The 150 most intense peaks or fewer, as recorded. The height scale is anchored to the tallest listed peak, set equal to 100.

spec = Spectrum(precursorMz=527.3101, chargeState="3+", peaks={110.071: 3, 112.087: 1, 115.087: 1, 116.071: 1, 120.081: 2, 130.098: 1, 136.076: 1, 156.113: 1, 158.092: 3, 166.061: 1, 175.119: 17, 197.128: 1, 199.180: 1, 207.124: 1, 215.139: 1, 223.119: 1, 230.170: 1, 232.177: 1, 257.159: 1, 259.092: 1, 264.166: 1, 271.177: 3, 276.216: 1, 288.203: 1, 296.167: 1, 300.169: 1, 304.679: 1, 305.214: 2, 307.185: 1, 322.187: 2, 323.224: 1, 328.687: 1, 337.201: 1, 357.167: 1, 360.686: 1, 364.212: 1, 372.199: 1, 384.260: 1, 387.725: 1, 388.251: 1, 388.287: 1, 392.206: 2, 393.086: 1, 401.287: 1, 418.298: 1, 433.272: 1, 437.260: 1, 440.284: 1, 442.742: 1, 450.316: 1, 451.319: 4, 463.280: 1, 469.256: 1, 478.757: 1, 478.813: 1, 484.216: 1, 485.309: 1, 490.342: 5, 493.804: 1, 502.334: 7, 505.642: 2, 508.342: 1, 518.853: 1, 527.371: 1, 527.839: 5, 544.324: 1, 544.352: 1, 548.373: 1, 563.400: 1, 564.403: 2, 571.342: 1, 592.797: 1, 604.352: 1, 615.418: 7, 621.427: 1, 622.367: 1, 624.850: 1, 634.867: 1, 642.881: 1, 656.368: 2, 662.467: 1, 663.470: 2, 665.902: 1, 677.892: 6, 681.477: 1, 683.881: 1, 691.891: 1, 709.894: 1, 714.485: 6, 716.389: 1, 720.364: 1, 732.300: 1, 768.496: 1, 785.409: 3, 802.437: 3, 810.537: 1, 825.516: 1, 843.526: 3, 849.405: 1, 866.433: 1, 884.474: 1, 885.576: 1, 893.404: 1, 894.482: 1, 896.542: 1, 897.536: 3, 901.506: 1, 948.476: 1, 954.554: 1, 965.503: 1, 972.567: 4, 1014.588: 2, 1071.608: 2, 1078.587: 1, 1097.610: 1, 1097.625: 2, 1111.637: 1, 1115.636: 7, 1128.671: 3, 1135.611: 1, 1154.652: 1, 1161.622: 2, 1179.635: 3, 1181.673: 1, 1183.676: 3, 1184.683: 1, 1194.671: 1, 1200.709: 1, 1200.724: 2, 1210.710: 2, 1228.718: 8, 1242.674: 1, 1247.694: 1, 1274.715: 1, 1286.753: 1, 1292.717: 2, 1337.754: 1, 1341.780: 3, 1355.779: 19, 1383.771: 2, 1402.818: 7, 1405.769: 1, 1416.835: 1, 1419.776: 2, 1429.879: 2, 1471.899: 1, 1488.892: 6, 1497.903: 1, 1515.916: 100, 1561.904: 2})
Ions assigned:
175.119: y1 +R
288.203: y2 +I
401.287: y3 +L
502.334: y4 +T
615.418: y5 +I
714.485: y6 +V
843.526: y7 +E
972.567: y8 +E
1128.671: y9 +R
304.679: b2^2 +(tmtpro)-M(ox)R
866.433: b4 +EE
965.503: b5 +V
1078.587: b6 +I
1179.635: b7 +T
1292.717: b8 +L
158.092: y1-17
271.177: y2-17
384.260: y3-17
485.309: y4-17
825.516: y7-18
954.554: y8-18
1111.637: y9-17
544.352: b2-64
296.167: b2-17^2
720.364: b3-17
360.686: b3-17^2
802.437: b4-64
849.405: b4-17
901.506: b5-64
948.476: b5-17
1014.588: b6-64
1115.636: b7-64
1161.622: b7-18
1228.718: b8-64
1274.715: b8-18
112.087: imm R-17
305.214: tag ion
Peptide call: (tmtpro)-M(ox)REEVITLIR
Reliability: 0.99
Modified residues: a TMTpro tag on the N-terminus and oxidation on M1; Share of listed intensity explained: 28%; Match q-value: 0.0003; Neutral mass: 1578.908 Da; Order not fixed by the main ion series: none

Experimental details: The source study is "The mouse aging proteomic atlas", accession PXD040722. The sample was taken from Mus musculus. Proteolytic enzyme: trypsin. The peptides were measured on Orbitrap Fusion Lumos.